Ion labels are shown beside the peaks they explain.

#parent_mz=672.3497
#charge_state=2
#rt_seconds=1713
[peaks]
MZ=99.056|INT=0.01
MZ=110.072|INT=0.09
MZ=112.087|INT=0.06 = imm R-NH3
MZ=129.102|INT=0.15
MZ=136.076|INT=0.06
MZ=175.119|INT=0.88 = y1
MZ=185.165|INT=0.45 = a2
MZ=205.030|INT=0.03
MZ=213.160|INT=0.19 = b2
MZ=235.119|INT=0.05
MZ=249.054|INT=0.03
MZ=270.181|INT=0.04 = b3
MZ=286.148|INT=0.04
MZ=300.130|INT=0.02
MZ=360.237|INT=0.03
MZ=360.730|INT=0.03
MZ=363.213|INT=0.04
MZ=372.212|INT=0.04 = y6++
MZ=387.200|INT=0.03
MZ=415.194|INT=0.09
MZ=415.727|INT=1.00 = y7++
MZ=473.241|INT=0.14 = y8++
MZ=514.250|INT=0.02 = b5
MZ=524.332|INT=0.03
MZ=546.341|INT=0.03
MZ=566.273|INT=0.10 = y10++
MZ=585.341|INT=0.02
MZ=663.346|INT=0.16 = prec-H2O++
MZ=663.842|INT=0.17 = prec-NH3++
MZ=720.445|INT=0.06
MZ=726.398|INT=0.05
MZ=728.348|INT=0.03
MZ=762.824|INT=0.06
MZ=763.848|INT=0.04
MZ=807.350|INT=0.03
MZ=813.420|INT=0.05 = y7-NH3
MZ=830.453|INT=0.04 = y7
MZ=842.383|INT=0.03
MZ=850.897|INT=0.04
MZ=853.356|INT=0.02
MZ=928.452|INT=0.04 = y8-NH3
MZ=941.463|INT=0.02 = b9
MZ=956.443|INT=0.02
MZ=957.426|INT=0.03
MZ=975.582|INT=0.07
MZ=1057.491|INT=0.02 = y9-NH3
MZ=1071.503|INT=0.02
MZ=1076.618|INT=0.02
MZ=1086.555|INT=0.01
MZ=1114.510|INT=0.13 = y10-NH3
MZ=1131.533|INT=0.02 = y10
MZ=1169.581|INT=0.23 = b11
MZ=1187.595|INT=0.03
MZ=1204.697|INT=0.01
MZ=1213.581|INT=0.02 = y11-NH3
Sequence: IVGEDSPSRLDR, 0.99
Molecular formula: C55H94N18O21 | Calculated monoisotopic mass: 1342.6841 Da | Intensity explained: 74% | Cleavages seen: 7 of 11 | From protein: Nuclear receptor corepressor 2 (Ncor2, Q9WU42) | Residues whose order the peaks leave open: I1-V2, P7-R9, L10-D11

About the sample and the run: The sample under study is from Mus musculus. Recorded for this sample: material: nuclear extract; extract: GFP-trap immunoprecipitate. Enzyme used for proteolysis: trypsin. Spectra from Q Exactive HF-X, fragmentation method HCD.